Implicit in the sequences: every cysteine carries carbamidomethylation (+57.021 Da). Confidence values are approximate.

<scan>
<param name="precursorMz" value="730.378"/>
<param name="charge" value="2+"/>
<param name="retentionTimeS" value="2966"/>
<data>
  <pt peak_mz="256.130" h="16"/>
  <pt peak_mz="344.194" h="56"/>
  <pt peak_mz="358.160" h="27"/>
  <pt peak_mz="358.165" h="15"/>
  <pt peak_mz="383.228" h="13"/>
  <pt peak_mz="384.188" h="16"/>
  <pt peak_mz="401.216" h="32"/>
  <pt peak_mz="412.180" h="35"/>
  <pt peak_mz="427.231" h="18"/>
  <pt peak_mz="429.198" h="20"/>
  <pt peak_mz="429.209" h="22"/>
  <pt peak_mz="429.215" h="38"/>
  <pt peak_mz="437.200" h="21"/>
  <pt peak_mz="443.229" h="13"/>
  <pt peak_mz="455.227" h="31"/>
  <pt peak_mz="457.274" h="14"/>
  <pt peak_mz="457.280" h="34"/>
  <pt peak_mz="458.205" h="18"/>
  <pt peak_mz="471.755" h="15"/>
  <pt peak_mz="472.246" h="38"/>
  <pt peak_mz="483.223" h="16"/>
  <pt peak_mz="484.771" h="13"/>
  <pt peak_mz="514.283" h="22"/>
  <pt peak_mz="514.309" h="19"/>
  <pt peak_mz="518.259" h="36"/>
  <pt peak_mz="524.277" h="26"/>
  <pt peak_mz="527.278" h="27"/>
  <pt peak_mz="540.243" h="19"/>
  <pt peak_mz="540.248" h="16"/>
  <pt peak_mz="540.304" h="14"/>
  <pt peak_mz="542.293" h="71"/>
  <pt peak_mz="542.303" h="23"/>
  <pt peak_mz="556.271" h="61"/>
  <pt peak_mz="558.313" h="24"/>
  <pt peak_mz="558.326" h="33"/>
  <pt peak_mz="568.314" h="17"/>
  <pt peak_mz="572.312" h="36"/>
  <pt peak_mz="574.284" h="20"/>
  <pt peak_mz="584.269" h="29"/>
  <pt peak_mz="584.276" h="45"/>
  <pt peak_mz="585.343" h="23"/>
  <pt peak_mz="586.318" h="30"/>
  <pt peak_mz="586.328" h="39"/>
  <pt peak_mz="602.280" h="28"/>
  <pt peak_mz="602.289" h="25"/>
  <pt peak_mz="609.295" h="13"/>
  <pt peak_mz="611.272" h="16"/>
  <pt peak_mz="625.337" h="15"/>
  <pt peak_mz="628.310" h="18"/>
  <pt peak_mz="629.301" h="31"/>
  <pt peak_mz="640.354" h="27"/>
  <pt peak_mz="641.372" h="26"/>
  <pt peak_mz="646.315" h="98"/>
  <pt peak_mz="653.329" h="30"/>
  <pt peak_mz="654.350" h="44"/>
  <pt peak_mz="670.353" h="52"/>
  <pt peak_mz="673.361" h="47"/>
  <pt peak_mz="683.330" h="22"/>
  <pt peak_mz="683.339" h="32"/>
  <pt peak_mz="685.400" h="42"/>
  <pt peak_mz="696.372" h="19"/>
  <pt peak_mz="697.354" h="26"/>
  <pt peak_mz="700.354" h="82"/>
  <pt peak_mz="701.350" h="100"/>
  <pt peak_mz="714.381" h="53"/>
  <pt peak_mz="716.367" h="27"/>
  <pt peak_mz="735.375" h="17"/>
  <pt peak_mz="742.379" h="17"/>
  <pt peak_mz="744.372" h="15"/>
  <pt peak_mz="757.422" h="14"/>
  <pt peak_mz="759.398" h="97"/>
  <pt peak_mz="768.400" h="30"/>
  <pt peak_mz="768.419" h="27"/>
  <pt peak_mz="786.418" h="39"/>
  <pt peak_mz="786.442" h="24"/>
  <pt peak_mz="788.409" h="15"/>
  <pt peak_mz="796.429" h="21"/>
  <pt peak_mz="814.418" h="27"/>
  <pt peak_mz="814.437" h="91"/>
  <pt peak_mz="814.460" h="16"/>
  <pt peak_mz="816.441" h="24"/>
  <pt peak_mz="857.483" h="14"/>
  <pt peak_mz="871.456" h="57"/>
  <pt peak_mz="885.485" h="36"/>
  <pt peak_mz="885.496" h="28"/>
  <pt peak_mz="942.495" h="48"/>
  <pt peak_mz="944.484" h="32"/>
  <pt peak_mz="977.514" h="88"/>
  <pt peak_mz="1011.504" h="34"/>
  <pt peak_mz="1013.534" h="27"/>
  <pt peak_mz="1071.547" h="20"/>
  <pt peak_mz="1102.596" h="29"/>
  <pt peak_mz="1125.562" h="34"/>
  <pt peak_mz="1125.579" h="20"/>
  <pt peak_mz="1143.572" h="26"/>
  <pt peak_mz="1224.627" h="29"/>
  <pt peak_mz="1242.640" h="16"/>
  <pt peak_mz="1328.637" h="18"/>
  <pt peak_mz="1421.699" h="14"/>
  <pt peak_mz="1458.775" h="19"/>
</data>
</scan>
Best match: EVEPFVLGASNVQA
Assignment confidence: 0.99
Also possible: nothing close
Modified residues: none | Elemental formula: C65H102N16O22 | Intensity explained: 36% | Bonds covered: 8 of 13 | Species: Chryseobacterium nematophagum | Order not shown by the fragments: E1-E3, P4-F5, S10-N11, Q13-A14
What each peak is:
344.19	int PFV
358.16	b3
429.21	int SNVQ
437.20	b4-H2O
457.28	int PFVL
518.26	y5
574.28	a5
584.27	b5-H2O
585.34	int PFVLGA
602.28	b5
628.31	y7-H2O
646.32	y7
673.36	a6
683.34	b6-H2O
701.35	b6
742.38	y8-NH3
759.40	y8
786.44	a7
796.43	b7-H2O
814.44	b7
871.46	b8
942.50	b9
1011.50	b10-H2O
1102.60	y11
1125.56	b11-H2O
1143.57	b11
1224.63	b12-H2O
1242.64	b12

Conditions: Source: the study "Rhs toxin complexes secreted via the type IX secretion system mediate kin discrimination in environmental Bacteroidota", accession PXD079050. The sample was obtained from Chryseobacterium nematophagum. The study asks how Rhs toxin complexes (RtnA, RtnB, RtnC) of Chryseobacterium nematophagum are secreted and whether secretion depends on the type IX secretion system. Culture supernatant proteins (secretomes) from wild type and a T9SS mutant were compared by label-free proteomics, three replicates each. enzyme=trypsin. The spectra were recorded on timsTOF HT.